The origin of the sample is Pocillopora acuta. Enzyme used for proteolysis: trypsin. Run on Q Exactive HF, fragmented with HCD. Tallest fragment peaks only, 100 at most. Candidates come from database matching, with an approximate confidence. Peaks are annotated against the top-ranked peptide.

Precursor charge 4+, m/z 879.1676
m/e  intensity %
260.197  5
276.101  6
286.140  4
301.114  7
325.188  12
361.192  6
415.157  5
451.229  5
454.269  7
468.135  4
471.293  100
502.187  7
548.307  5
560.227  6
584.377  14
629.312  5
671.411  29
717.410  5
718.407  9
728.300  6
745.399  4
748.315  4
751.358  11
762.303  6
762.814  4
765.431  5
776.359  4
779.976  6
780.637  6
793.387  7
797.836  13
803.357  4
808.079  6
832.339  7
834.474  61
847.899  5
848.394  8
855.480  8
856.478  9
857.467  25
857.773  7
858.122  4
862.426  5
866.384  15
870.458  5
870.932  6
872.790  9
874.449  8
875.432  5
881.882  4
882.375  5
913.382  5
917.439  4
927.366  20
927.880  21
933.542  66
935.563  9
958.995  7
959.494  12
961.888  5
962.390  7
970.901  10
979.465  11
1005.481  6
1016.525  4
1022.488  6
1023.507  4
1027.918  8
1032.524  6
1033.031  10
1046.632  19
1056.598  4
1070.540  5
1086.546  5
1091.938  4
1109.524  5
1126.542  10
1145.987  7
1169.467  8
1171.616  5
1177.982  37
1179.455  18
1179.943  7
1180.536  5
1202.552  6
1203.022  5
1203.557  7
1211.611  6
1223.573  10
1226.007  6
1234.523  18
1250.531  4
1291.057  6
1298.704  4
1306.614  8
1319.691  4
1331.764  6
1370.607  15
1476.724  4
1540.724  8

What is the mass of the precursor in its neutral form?
Take the m/z, subtract 1.00728, multiply what remains by 4, and you get 3512.641 Da.

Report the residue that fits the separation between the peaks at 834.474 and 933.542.
The distance between the peaks is 99.068, which fits the residue mass of valine (V), 99.068.

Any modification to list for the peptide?
The answer is yes: oxidation on M8, carbamidomethylation on C12 and carbamidomethylation on C15.

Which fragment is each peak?
260.197 is y2, 471.293 is y4, 584.377 is y5, 671.411 is y6, 834.474 is y7, 933.542 is y8, 1046.632 is y9, 1331.764 is y12, 560.227 is b5, 1250.531 is b11, 762.303 is b13^2, 797.836 is b14^2, 927.366 is b16^2, 970.901 is b17^2, 1027.918 is b18^2, 1091.938 is b19^2, 728.300 is b19^3, 1177.982 is b21^2, 1234.523 is b22^2, 1291.057 is b23^2, 454.269 is y4-NH3, 961.888 is b17-H2O^2, 962.390 is b17-NH3^2, 1169.467 is b21-NH3^2, 1226.007 is b22-NH3^2, 286.140 is internal GDL, 301.114 is internal QGD, 325.188 is internal IPN, 415.157 is internal NQGD

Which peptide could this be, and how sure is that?
SKNDDSGM[Oxidation]VYHC[Carbamidomethyl]LAC[Carbamidomethyl]VSNQGDLIVYSIPNLK
Confidence in the match: 0.99

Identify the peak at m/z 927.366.
What appears at m/z 927.366 is b16^2, namely the first 16 residues (SKNDDSGMVYHCLACV), charge 2+.

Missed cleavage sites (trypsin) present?
Cleavage was missed after K2, for a total of 1.

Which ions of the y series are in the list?
y2, y4, y5, y6, y7, y8, y9 and y12.